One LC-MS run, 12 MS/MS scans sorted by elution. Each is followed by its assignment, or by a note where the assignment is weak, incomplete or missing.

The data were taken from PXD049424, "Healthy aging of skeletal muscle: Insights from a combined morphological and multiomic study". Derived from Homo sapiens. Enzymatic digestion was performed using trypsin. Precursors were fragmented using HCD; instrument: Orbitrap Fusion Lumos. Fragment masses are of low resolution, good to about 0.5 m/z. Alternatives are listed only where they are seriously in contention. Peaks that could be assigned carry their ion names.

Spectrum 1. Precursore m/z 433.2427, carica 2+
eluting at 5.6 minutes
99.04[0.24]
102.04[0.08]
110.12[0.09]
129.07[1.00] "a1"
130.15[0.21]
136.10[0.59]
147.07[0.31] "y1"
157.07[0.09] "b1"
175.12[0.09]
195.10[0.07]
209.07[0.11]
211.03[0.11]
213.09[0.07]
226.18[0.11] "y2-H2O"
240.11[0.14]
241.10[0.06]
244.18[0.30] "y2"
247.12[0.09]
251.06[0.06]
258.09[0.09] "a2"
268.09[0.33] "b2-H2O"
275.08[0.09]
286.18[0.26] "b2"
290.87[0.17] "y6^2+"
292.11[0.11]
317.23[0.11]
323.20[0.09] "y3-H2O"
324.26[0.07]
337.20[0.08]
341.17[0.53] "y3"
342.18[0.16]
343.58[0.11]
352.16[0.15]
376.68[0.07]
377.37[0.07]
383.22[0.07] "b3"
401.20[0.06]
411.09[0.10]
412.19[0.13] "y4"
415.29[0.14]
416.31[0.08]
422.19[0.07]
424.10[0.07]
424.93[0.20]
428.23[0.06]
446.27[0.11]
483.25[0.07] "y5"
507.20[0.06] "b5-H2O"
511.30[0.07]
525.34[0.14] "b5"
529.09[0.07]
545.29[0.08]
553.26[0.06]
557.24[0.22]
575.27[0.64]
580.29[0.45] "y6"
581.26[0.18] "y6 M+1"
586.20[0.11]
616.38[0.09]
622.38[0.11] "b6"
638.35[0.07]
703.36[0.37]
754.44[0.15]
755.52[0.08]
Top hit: (+27.99)-KEPAAPPK (60%); else K(+27.99)EPAAPPK (25%)
From protein: Titin (TTN, Q8WZ42)
Residues: 10263-10270
Organism: Homo sapiens

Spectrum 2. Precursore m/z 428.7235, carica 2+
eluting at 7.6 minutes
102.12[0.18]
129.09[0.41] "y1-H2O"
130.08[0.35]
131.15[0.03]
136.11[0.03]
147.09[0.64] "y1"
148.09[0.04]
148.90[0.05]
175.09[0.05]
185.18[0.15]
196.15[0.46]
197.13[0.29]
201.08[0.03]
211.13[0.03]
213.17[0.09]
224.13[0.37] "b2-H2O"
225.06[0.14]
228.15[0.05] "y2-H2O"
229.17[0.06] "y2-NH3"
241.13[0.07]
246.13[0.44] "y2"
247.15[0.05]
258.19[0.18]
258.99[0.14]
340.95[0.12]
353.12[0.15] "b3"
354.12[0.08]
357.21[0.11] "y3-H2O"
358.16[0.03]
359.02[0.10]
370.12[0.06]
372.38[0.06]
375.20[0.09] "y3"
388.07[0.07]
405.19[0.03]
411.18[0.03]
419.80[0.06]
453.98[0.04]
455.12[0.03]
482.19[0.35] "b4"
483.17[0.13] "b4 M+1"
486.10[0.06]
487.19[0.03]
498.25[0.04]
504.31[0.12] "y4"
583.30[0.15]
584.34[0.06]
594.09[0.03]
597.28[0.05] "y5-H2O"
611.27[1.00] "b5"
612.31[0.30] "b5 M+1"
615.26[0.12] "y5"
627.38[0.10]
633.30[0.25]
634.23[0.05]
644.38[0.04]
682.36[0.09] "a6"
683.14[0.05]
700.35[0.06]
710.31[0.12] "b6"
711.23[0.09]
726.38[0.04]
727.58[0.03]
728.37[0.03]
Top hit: QLE(-18.01)EEVK (75%); else QLEE(-18.01)EVK (10%)

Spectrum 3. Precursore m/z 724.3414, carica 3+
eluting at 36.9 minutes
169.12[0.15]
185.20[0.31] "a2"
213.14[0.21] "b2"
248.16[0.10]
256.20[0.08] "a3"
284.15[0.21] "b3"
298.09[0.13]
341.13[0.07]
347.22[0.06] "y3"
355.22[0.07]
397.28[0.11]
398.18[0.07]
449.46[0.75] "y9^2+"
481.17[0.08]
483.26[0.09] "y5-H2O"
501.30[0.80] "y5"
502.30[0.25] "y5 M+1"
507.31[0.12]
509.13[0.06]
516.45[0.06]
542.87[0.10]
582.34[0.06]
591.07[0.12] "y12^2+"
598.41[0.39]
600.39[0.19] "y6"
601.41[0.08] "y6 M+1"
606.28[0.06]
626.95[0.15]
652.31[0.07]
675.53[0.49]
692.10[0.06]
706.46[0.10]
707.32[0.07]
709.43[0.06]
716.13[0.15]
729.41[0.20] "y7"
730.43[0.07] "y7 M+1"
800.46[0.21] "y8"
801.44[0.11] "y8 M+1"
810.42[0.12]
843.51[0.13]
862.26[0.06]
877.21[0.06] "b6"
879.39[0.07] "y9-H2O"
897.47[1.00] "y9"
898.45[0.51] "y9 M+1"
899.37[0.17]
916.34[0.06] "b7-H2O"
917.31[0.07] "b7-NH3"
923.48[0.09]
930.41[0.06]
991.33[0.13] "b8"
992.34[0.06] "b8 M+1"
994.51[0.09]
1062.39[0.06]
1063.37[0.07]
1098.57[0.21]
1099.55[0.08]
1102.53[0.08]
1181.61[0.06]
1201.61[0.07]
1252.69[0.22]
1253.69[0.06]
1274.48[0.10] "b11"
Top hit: VLAC(+305.07)NAGGPGEPAEVPGTVK (85%)
Calculated monoisotopic mass: 2170.0035 Da
From protein: Titin (TTN, Q8WZ42)
Residues: 31034-31053
Organism: Homo sapiens

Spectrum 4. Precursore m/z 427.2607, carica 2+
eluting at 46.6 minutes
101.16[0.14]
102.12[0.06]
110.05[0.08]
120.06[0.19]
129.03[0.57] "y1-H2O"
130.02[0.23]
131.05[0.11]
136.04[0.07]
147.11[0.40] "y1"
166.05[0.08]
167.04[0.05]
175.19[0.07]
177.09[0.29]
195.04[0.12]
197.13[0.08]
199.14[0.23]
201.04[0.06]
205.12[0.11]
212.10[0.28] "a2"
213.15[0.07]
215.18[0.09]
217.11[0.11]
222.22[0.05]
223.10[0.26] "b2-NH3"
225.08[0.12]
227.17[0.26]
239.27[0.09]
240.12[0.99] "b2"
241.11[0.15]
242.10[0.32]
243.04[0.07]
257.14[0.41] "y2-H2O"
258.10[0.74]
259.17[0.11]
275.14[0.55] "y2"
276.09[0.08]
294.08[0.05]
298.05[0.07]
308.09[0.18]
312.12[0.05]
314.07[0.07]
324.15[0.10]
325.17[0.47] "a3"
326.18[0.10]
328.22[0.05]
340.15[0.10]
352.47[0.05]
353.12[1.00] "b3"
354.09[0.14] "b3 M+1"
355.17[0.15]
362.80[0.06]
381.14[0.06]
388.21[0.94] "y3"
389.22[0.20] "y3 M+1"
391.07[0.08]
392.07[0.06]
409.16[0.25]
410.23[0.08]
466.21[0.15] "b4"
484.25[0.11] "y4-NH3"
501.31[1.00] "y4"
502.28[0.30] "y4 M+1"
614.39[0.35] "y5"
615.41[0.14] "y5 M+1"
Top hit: E(-18.01)QILLQK (90%)
Calculated monoisotopic mass: 852.5069 Da

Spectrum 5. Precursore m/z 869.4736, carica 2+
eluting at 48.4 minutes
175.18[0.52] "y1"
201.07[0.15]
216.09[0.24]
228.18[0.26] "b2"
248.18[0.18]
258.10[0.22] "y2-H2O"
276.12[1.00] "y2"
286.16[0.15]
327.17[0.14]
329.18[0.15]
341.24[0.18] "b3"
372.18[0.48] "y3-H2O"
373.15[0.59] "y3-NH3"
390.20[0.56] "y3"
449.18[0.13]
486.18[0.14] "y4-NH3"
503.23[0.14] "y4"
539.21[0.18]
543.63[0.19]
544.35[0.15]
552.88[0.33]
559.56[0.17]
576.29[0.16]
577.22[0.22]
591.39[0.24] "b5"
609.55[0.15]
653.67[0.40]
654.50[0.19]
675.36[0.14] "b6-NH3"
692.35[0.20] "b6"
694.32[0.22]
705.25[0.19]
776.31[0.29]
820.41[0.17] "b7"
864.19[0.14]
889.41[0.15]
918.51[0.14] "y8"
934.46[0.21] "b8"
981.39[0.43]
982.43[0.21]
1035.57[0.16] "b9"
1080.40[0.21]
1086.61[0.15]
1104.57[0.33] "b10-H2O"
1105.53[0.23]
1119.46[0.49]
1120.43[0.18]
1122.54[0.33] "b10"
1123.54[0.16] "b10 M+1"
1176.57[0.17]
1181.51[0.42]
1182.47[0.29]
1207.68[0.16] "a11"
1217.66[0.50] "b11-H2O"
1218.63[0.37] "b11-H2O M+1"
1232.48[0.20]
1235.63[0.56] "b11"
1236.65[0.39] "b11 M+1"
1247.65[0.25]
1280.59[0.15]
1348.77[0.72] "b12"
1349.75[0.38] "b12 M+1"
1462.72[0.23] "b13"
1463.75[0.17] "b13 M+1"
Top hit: VQLLHTQNTSLINTK(+27.99) (90%)
Calculated monoisotopic mass: 1736.9421 Da

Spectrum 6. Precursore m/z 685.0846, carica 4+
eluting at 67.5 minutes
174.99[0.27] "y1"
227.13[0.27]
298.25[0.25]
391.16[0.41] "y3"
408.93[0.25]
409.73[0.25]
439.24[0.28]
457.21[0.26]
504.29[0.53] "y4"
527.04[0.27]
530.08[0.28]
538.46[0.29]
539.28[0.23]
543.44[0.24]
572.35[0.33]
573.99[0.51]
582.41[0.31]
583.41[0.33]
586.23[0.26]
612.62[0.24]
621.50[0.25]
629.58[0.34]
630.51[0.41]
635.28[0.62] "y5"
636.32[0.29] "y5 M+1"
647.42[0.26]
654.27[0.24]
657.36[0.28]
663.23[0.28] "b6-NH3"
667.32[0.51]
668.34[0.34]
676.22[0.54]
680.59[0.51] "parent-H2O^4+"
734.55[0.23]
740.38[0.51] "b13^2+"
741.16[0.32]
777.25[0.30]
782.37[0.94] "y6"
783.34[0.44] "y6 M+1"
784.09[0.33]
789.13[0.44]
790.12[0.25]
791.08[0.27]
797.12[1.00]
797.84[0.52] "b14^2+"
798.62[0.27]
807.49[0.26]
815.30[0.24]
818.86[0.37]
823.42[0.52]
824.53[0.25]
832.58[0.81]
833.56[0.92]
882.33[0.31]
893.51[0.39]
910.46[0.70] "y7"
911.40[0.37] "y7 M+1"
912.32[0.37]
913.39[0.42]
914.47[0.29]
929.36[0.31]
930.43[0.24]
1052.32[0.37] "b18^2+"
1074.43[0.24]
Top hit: RQ(+0.98)EAPPHIFSISDNAYQFMLTDR (80%); else RQEAPPHIFSISDNAYQFMLTDR picked at isotope +1 (5%)

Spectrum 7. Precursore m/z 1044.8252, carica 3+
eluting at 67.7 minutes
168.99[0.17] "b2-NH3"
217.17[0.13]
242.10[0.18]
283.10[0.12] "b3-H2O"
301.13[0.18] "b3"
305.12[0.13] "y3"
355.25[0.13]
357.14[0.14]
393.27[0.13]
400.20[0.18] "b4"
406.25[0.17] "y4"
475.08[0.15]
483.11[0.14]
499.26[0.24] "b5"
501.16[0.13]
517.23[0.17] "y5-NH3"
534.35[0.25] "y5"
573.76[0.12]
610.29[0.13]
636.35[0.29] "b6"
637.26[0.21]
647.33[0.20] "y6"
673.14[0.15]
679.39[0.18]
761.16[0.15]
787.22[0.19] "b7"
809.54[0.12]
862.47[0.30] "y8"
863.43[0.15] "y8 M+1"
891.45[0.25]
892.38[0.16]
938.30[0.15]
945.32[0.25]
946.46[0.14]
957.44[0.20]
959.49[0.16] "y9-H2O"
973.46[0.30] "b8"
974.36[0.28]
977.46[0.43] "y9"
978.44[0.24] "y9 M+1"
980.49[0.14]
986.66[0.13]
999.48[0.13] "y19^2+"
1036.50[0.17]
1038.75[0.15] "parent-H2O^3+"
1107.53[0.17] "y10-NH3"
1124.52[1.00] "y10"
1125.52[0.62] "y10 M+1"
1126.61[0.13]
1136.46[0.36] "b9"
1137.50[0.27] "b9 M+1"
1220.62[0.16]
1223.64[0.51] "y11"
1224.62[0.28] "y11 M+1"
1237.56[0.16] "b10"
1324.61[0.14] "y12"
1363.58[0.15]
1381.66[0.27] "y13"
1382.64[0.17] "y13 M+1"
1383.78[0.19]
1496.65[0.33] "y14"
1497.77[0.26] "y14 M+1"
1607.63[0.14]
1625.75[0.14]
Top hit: KGDVVHC(+47.98)WYTGTLQDGTVFDTNIQTSAK (90%)
Calculated monoisotopic mass: 3131.4506 Da
From protein: Peptidyl-prolyl cis-trans isomerase FKBP3 (FKBP3, Q00688)
Residues: 127-154
Organism: Homo sapiens

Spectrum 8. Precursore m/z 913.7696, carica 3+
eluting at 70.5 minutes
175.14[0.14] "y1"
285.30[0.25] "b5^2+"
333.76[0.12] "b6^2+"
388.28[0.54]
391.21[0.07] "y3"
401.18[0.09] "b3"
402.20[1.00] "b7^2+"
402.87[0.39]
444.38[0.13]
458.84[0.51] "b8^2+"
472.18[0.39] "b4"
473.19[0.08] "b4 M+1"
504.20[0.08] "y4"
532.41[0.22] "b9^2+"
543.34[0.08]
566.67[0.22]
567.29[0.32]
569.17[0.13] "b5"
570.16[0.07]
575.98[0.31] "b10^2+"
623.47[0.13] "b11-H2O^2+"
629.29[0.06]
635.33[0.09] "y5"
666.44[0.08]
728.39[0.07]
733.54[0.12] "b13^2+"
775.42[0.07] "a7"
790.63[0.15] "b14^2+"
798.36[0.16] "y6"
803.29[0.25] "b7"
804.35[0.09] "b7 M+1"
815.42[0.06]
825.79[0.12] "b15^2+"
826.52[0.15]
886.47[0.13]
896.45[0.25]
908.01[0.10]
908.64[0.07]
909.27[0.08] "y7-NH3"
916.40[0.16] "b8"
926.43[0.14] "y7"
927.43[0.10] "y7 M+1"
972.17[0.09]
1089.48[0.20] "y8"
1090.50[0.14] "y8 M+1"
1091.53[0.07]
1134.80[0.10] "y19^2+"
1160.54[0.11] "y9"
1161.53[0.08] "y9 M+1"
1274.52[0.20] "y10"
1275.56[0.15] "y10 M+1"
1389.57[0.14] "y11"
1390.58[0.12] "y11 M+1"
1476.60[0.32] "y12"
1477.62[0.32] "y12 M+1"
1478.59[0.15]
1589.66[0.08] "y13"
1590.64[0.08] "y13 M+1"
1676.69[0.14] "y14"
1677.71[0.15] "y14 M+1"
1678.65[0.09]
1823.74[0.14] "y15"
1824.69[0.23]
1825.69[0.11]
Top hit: (+27.99)-RSEAPPHIFSISDNAYQYMLTDR (70%); else RS(+27.99)EAPPHIFSISDNAYQYMLTDR (10%)

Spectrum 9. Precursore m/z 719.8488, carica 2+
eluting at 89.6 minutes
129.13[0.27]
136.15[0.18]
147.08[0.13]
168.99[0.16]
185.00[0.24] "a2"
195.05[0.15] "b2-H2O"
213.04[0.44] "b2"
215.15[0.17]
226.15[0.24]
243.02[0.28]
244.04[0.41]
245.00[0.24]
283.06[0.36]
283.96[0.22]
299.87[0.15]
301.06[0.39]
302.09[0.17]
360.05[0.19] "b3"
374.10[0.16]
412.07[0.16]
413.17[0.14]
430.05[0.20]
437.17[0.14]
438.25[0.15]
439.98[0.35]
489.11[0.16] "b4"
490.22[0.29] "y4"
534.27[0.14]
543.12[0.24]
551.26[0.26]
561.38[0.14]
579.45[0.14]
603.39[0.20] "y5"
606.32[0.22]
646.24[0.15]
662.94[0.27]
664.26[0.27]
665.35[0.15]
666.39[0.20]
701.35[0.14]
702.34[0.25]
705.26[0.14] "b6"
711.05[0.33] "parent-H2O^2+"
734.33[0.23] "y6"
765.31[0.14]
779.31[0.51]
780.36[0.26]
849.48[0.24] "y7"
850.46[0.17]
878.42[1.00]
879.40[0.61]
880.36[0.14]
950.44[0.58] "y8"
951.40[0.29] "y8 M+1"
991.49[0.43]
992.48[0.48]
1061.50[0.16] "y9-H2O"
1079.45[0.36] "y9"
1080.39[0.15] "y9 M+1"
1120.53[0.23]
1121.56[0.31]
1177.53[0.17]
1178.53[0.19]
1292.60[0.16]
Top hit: (+27.99)-SPFETDMLTLTR (85%)
Calculated monoisotopic mass: 1437.6810 Da
From protein: Fructose-1,6-bisphosphatase isozyme 2 (FBP2, O00757)
Residues: 5-16
Organism: Homo sapiens

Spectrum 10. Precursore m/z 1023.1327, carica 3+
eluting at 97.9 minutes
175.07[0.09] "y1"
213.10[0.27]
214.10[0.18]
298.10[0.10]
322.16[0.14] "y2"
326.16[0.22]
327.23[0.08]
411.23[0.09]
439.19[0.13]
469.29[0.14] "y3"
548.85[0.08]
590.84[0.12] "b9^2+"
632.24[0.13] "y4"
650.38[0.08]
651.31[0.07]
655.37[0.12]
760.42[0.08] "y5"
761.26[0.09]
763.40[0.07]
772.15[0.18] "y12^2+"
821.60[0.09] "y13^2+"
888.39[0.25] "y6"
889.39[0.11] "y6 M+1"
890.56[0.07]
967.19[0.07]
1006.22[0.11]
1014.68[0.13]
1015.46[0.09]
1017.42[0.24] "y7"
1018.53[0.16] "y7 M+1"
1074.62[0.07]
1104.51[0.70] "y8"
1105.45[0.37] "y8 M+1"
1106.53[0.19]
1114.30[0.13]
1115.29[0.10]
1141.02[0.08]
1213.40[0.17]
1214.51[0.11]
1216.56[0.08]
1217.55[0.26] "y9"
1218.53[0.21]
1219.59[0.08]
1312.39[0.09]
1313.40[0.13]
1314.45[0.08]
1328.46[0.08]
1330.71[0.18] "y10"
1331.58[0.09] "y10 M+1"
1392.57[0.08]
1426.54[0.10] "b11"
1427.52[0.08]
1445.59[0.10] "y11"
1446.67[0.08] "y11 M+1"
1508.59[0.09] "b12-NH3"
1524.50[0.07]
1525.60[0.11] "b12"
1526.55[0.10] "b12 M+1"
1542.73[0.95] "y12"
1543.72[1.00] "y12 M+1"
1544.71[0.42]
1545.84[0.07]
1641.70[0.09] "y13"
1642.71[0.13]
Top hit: VNPDC(+305.07)GSTTFVVPDLLSEQQYFFR (75%)

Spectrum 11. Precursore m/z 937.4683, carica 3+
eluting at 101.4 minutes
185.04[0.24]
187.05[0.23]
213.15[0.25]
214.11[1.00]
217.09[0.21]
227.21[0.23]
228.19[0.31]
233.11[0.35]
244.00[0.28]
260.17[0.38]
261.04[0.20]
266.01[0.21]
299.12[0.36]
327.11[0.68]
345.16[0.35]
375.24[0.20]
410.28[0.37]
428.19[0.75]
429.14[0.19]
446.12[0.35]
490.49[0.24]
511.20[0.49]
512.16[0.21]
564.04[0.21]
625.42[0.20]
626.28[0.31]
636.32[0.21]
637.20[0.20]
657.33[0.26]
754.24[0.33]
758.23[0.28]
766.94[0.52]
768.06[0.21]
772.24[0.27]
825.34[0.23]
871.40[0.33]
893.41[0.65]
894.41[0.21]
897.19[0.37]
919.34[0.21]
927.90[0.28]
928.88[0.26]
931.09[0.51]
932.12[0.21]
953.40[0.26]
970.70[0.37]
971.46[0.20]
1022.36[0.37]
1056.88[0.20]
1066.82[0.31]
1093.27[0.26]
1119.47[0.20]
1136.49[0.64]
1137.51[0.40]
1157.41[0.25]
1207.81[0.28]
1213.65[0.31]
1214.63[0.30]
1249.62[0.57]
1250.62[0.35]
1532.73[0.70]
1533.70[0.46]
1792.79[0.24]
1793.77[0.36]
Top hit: unidentified

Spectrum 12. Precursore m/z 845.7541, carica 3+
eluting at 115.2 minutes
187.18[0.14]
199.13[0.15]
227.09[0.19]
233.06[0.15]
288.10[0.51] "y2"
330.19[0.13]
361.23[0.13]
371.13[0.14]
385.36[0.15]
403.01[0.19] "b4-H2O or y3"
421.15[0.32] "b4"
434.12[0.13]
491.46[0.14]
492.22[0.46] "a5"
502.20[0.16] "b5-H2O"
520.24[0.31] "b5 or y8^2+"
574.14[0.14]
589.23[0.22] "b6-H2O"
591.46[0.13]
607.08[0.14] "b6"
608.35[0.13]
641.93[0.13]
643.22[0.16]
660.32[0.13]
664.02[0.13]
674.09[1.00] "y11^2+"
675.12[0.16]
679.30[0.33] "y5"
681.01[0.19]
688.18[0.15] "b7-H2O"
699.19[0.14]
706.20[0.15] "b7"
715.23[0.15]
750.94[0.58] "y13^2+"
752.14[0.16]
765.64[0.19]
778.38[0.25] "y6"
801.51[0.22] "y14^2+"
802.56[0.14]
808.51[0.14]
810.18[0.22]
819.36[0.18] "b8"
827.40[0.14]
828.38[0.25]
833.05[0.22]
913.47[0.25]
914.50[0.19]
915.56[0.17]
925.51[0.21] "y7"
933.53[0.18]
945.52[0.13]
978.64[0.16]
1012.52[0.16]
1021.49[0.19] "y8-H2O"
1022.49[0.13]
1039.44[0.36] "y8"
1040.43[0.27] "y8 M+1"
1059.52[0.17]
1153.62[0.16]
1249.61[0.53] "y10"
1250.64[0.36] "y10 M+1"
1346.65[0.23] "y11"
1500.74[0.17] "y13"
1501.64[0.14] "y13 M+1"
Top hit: APC(+47.98)TVSVLDTPGPPINFVFEDIR (85%)
Calculated monoisotopic mass: 2534.2363 Da
From protein: Titin (TTN, Q8WZ42)
Residues: 15719-15741
Organism: Homo sapiens